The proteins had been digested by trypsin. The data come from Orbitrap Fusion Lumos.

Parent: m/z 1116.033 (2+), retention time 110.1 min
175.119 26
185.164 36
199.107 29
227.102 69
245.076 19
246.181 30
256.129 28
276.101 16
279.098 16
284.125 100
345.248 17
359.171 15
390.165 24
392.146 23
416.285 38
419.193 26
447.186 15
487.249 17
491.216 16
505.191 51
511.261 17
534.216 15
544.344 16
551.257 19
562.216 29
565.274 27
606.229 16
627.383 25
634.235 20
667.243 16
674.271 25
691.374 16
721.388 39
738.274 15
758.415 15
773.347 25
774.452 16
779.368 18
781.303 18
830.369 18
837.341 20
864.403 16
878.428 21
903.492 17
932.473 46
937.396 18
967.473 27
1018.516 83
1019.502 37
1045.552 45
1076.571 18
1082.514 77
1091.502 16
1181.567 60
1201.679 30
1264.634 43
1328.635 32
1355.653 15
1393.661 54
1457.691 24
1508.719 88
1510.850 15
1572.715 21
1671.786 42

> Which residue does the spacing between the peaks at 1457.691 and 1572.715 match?
gap=115.024; residue=aspartate (D); residue mass=115.027

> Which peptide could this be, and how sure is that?
LVGPEYDEFVDEFM[Oxidation]QAVVK
Match confidence: 0.99

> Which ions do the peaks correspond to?
246.181 y2 | 345.248 y3 | 416.285 y4 | 544.344 y5 | 691.374 y6 | 967.473 y8 | 1082.514 y9 | 1181.567 y10 | 1328.635 y11 | 1457.691 y12 | 1572.715 y13 | 627.383 y6-64 | 774.452 y7-64 | 903.492 y8-64 | 1018.516 y9-64 | 1508.719 y13-64 | 1671.786 y14-64 | 185.164 a2 | 284.125 GPE internal | 390.165 PEY internal | 392.146 DEF internal | 447.186 GPEY internal | 505.191 PEYD internal | 634.235 PEYDE internal | 781.303 PEYDEF internal

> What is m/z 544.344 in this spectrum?
That's y5 at m/z 544.344, in other words the last 5 residues (QAVVK), charge 1+.

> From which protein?
Malic enzyme (g.35329, A0A1B6FNU9, Cuerna arida), residues 42 to 60.

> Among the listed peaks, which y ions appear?
y2, y3, y4, y5, y6, y8, y9, y10, y11, y12 and y13.